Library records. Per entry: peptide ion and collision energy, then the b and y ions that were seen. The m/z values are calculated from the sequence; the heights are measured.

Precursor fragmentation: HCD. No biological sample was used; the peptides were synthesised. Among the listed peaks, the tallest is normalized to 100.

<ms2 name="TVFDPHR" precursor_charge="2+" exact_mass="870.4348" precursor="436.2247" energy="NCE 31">
<mass>175.119 201.123 312.178 336.167 385.701 409.231 524.258 671.326 770.394</mass>
<intensity>10 20 2 3 1 100 9 51 2</intensity>
<label>"y(1)" "b(2)" "y(2)" "y(5) 2+" "y(6) 2+" "y(3)" "y(4)" "y(5)" "y(6)"</label>
</ms2>

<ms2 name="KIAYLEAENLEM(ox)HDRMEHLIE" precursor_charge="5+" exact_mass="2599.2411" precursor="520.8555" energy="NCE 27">
<mass>148.060 242.186 261.145 295.189 313.223 359.710 374.229 464.239 476.287 485.883 511.287 516.772 523.578 561.592 589.371 590.282 604.607 628.286 640.330 663.800 671.300 718.413 728.321 784.863 789.451 841.885 906.406</mass>
<intensity>56 5 31 2 12 4 3 3 100 2 4 13 6 16 52 3 13 43 3 5 17 18 10 8 3 16 4</intensity>
<label>"y(1)" "b(2)" "y(2)" "b(5) 2+" "b(3)" "b(6) 2+" "y(3)" "y(7) 2+" "b(4)" "y(11) 3+" "y(4)" "b(9) 2+" "y(12) 3+" "y(13) 3+" "b(5)" "y(9) 2+" "y(14) 3+" "y(15) 3+" "y(5)" "y(10) 2+" "y(16) 3+" "b(6)" "y(11) 2+" "y(12) 2+" "b(7)" "y(13) 2+" "y(14) 2+"</label>
</ms2>

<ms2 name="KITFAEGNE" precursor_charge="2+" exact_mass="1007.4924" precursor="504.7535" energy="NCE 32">
<mass>148.060 242.186 262.103 319.125 343.234 490.302 519.205 561.340 690.382 747.404 861.446</mass>
<intensity>100 22 16 10 29 39 6 51 39 28 21</intensity>
<label>"y(1)" "b(2)" "y(2)" "y(3)" "b(3)" "b(4)" "y(5)" "b(5)" "b(6)" "b(7)" "b(8)"</label>
</ms2>

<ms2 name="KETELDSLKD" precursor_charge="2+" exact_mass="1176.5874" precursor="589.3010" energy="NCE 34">
<mass>134.045 258.145 262.140 359.193 375.224 462.256 488.235 577.283 601.319 690.367 716.346 803.378 819.409 916.462 920.457 1049.500</mass>
<intensity>14 18 100 9 9 23 5 14 14 9 14 18 5 23 23 18</intensity>
<label>"y(1)" "b(2)" "y(2)" "b(3)" "y(3)" "y(4)" "b(4)" "y(5)" "b(5)" "y(6)" "b(6)" "b(7)" "y(7)" "b(8)" "y(8)" "y(9)"</label>
</ms2>

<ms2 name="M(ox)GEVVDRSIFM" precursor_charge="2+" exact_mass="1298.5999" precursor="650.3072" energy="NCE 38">
<mass>150.058 205.064 297.127 327.176 334.107 402.189 433.175 445.705 653.344 768.371 803.372 867.439 890.404 966.508 1003.488 1095.550 1152.572</mass>
<intensity>45 100 50 4 85 21 9 8 28 43 4 81 20 76 23 14 20</intensity>
<label>"y(1)" "b(2)" "y(2)" "y(5) 2+" "b(3)" "b(7) 2+" "b(4)" "b(8) 2+" "y(5)" "y(6)" "b(7)" "y(7)" "b(8)" "y(8)" "b(9)" "y(9)" "y(10)"</label>
</ms2>

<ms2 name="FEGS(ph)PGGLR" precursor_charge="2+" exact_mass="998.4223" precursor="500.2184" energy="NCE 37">
<mass>175.119 250.153 277.118 288.203 334.140 402.246 499.299 666.297 723.319 852.361</mass>
<intensity>20 8 28 3 2 23 100 1 6 2</intensity>
<label>"y(1)" "y(5) 2+" "b(2)" "y(2)" "b(3)" "y(4)" "y(5)" "y(6)" "y(7)" "y(8)"</label>
</ms2>

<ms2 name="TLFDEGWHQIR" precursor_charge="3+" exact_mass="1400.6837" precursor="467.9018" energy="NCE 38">
<mass>175.119 215.139 277.164 288.203 370.204 398.714 416.262 463.236 520.749 553.320 594.283 739.400 796.421 925.464 1040.491</mass>
<intensity>39 21 34 26 9 17 60 11 16 100 7 24 53 32 29</intensity>
<label>"y(1)" "b(2)" "y(4) 2+" "y(2)" "y(5) 2+" "y(6) 2+" "y(3)" "y(7) 2+" "y(8) 2+" "y(4)" "y(9) 2+" "y(5)" "y(6)" "y(7)" "y(8)"</label>
</ms2>

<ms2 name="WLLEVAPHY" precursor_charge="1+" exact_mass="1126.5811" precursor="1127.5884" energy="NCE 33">
<mass>300.171 319.140 413.255 416.193 487.230 542.297 586.298 641.366 712.403 715.341 828.425 946.515</mass>
<intensity>17 50 10 100 21 14 9 6 6 3 6 5</intensity>
<label>"b(2)" "y(2)" "b(3)" "y(3)" "y(4)" "b(4)" "y(5)" "b(5)" "b(6)" "y(6)" "y(7)" "b(8)"</label>
</ms2>

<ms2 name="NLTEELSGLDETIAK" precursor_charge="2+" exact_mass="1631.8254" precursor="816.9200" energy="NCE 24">
<mass>147.113 218.150 228.134 329.182 331.234 432.282 458.225 561.324 587.267 676.351 700.351 703.357 759.898 787.383 789.435 844.405 846.457 933.489 957.489 1046.573 1175.615 1302.606 1304.658 1405.706 1415.690</mass>
<intensity>6 17 49 17 5 7 8 8 23 19 21 16 3 13 12 2 67 100 4 44 38 2 41 56 1</intensity>
<label>"y(1)" "y(2)" "b(2)" "b(3)" "y(3)" "y(4)" "b(4)" "y(5)" "b(5)" "y(6)" "b(6)" "y(13) 2+" "y(14) 2+" "b(7)" "y(7)" "b(8)" "y(8)" "y(9)" "b(9)" "y(10)" "y(11)" "b(12)" "y(12)" "y(13)" "b(13)"</label>
</ms2>

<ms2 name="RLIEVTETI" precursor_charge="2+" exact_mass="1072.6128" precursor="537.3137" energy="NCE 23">
<mass>132.102 233.150 356.721 362.192 383.277 421.243 471.766 512.319 611.388 712.435 841.478 942.525</mass>
<intensity>26 59 3 5 4 9 30 7 32 24 100 48</intensity>
<label>"y(1)" "y(2)" "b(6) 2+" "y(3)" "b(3)" "b(7) 2+" "b(8) 2+" "b(4)" "b(5)" "b(6)" "b(7)" "b(8)"</label>
</ms2>

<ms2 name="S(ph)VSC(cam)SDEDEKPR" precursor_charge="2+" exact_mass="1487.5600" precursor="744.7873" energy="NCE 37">
<mass>175.119 267.074 272.172 354.106 387.193 400.267 444.707 488.223 529.309 568.238 611.754 644.336 661.288 773.379 888.406 975.438 1135.468 1222.500</mass>
<intensity>14 10 79 5 1 40 3 7 60 19 29 33 1 45 50 100 38 32</intensity>
<label>"y(1)" "b(2)" "y(2)" "b(3)" "y(6) 2+" "y(3)" "y(7) 2+" "y(8) 2+" "y(4)" "y(9) 2+" "y(10) 2+" "y(5)" "y(11) 2+" "y(6)" "y(7)" "y(8)" "y(9)" "y(10)"</label>
</ms2>

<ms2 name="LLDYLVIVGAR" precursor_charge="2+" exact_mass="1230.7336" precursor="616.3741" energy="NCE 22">
<mass>175.119 227.175 246.156 303.178 342.202 402.246 505.266 515.330 559.832 614.398 618.350 717.418 727.482 830.502 890.546 929.571 986.592 1005.573 1118.657</mass>
<intensity>4 54 9 46 38 35 37 75 7 100 38 33 49 14 28 12 3 100 7</intensity>
<label>"y(1)" "b(2)" "y(2)" "y(3)" "b(3)" "y(4)" "b(4)" "y(5)" "y(10) 2+" "y(6)" "b(5)" "b(6)" "y(7)" "b(7)" "y(8)" "b(8)" "b(9)" "y(9)" "y(10)"</label>
</ms2>

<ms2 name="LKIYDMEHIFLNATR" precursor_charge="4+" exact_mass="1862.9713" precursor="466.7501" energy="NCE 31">
<mass>174.106 175.119 242.186 276.167 317.184 347.204 355.270 461.247 515.755 572.297 574.331 633.361 645.831 702.373 721.399 893.444 1030.503</mass>
<intensity>3 39 34 64 3 100 16 85 98 52 4 12 34 9 8 14 29</intensity>
<label>"y(3) 2+" "y(1)" "b(2)" "y(2)" "b(5) 2+" "y(3)" "b(3)" "y(4)" "b(8) 2+" "b(9) 2+" "y(5)" "b(5)" "b(10) 2+" "b(11) 2+" "y(6)" "b(7)" "b(8)"</label>
</ms2>

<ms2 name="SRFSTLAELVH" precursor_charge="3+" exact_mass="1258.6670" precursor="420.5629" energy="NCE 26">
<mass>156.077 244.140 255.145 284.658 290.148 341.200 346.690 368.229 382.208 391.209 478.241 497.272 568.309 579.289 681.393 692.373 763.410 892.452</mass>
<intensity>65 2 22 13 2 5 4 28 1 4 10 48 99 100 9 43 8 2</intensity>
<label>"y(1)" "b(2)" "y(2)" "y(5) 2+" "b(5) 2+" "y(6) 2+" "b(6) 2+" "y(3)" "b(7) 2+" "b(3)" "b(4)" "y(4)" "y(5)" "b(5)" "y(6)" "b(6)" "b(7)" "b(8)"</label>
</ms2>